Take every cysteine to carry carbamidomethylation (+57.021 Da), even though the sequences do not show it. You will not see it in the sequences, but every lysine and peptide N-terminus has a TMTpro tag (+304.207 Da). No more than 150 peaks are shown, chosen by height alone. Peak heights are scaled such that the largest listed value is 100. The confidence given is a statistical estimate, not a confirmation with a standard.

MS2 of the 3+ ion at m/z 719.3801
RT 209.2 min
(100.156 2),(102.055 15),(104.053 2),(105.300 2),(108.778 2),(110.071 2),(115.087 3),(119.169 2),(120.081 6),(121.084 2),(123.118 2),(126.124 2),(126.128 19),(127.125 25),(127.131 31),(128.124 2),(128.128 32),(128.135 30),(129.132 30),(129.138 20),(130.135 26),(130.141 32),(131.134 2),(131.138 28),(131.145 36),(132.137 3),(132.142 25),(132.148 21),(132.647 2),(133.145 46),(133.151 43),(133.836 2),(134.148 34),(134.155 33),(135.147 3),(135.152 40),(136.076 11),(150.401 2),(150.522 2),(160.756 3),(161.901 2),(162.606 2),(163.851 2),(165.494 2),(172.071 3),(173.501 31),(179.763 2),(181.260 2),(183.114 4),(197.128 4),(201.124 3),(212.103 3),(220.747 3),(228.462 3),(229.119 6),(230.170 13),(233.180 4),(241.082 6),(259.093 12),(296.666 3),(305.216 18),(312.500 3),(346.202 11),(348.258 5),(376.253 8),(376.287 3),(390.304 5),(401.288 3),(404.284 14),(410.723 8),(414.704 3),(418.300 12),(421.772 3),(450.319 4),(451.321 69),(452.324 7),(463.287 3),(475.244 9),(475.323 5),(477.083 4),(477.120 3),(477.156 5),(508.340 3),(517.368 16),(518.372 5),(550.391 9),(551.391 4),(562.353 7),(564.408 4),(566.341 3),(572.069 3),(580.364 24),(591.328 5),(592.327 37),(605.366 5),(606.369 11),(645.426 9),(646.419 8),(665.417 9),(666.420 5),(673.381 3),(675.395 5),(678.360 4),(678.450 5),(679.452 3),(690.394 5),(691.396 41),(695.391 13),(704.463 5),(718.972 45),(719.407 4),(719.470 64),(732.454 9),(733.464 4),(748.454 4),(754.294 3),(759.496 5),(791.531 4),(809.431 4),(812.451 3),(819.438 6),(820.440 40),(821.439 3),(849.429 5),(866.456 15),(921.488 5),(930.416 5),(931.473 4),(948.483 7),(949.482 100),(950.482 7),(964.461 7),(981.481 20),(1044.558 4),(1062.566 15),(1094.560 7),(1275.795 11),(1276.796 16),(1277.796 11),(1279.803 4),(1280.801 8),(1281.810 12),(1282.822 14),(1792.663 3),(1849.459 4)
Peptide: ASEVEEILDGNDEK
Match probability: 99%
Modifications: only the fixed ones
Molecular formula: C79[13C]14H152N18[15N]4O35
Share of listed intensity explained: 65%
Backbone bonds with an ion: 13 of 13
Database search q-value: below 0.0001
Protein match: SWI/SNF-related matrix-associated actin-dependent regulator of chromatin subfamily B member 1 (Smarcb1, Q9Z0H3)
Order not shown by the fragments: none
Peak identities: 949.48 b6 | 451.32 y1 | 133.15 reporter ion | 133.15 reporter ion | 691.40 b4 | 135.15 reporter ion | 820.44 b5 | 592.33 b3 | 131.15 reporter ion | 134.15 reporter ion | 134.16 reporter ion | 128.13 reporter ion | 130.14 reporter ion | 127.13 reporter ion | 128.14 reporter ion | 129.13 reporter ion | 131.14 reporter ion | 130.14 reporter ion | 132.14 reporter ion | 127.13 reporter ion | 580.36 y2 | 132.15 reporter ion | 981.48 y6 | 129.14 reporter ion | 126.13 reporter ion | 305.22 whole tag | 1062.57 b7 | 102.06 imm E | 866.46 y5 | 695.39 y3 | 259.09 internal-EE | 376.25 b1 | 452.32 y1 iso1 | 1094.56 y7 | 562.35 y2-H2O | 964.46 y6-NH3 | 950.48 b6 iso1 | 229.12 internal-EV | 241.08 internal-EE-H2O | 921.49 a6 | 849.43 y5-NH3 | 348.26 a1 | 809.43 y4 | 1044.56 b7-H2O | 678.36 y3-NH3 | 931.47 b6-H2O | 821.44 b5 iso1 | 463.29 b2 | 201.12 internal-EV-CO | 673.38 b4-H2O | 135.15 reporter ion | 132.14 reporter ion | 172.07 internal-GN | 131.13 reporter ion | 128.12 reporter ion | 126.12 reporter ion

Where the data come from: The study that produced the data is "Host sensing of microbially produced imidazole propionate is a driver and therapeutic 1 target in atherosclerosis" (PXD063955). The sample was sourced from Mus musculus. For digestion, trypsin was used. Acquired on Orbitrap Fusion with HCD.